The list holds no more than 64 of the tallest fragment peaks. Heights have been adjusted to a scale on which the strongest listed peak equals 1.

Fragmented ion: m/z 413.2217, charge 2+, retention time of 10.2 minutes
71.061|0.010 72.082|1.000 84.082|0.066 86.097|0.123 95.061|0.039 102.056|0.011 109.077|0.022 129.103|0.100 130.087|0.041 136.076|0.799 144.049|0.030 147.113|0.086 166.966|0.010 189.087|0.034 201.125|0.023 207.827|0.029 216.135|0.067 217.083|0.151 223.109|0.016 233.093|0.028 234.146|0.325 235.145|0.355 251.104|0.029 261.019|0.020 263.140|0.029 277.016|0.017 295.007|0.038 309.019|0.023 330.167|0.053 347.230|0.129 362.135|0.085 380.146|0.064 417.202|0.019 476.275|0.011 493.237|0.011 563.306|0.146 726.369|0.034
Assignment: VYSEISK 0.99
Mods: none | Elemental formula: C37H60N8O13 | Monoisotopic mass: 824.4280 Da | Intensity explained: 94% | Observed mass: 824.429 Da | Peptide ends: one end was not made by the enzyme
Peak annotations: 72.082 [imm V]; 84.082 [imm K-NH3]; 86.097 [imm L/I]; 102.056 [imm E]; 129.103 [y(1)-H2O]; 130.087 [y(1)-NH3]; 136.076 [imm Y]; 147.113 [y(1)]; 189.087 [internal SE-CO]; 201.125 [internal IS]; 216.135 [y(2)-H2O]; 217.083 [internal SE]; 223.109 [internal YS-CO]; 233.093 [internal YS-H2O]; 234.146 [y(2)]; 235.145 [a(2)]; 251.104 [internal YS]; 263.140 [b(2)]; 330.167 [internal SEI]; 347.230 [y(3)]; 362.135 [internal YSE-H2O]; 380.146 [internal YSE]; 417.202 [internal SEIS]; 476.275 [y(4)]; 563.306 [y(5)]; 726.369 [y(6)]

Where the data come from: Enzyme: trypsin. Measured on Q Exactive HF (HCD).